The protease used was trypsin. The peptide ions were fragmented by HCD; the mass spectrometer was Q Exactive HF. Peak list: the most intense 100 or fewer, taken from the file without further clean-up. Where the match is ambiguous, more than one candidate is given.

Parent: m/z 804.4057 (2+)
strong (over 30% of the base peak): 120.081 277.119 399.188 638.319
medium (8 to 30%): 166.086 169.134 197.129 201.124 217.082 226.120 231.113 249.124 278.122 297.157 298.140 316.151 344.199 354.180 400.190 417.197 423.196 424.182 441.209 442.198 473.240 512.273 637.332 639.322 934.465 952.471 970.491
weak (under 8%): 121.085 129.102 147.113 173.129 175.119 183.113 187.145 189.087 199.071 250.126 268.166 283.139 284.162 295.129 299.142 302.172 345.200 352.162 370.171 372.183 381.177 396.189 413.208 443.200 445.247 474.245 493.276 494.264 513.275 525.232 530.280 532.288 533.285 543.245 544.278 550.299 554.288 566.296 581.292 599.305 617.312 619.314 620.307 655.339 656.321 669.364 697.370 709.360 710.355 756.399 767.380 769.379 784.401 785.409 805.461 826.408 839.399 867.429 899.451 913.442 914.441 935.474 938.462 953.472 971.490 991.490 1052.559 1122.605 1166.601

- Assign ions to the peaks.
  120.081: imm F | 121.085: imm F iso1 | 166.086: y1+ | 169.134: internal-PV-CO | 173.129: internal-TV-CO | 183.113: internal-TV-H2O | 189.087: a2+ | 197.129: internal-PV | 199.071: b2-H2O+ | 201.124: internal-TV | 217.082: b2+ | 226.120: internal-PQ | 268.166: internal-APV | 277.119: y2-H2O+ | 278.122: y2-H2O+ iso1 | 283.139: internal-GPQ | 284.162: internal-TVT-H2O | 295.129: y2+ | 297.157: internal-PQA | 298.140: b3-H2O+ | 299.142: b3-H2O+ iso1 | 302.172: internal-TVT | 316.151: b3+ | 344.199: internal-PVF | 345.200: internal-PVF iso1 | 354.180: internal-GPQA | 370.171: internal-SGPQ | 399.188: b4-H2O+ | 400.190: b4-H2O+ iso1 | 417.197: b4+ | 424.182: y3-H2O+ | 442.198: y3+ | 443.200: y3+ iso1 | 473.240: internal-PVFE | 474.245: internal-PVFE iso1 | 493.276: internal-PQAPV | 512.273: b5-H2O+ | 513.275: b5-H2O+ iso1 | 530.280: b5+ | 599.305: b6-H2O+ | 617.312: b6+ | 620.307: y5-H2O+ | 638.319: y5+ | 639.322: y5+ iso1 | 656.321: b7-H2O+ | 709.360: y6+ | 899.451: b9+ | 934.465: y8+ | 935.474: y8+ iso1 | 952.471: b10-H2O+ | 953.472: b10-H2O+ iso1 | 970.491: b10+ | 971.490: b10+ iso1 | 991.490: y9+ | 1166.601: b12+

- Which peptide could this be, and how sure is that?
    DTVTISGPQAPVFEF: 0.99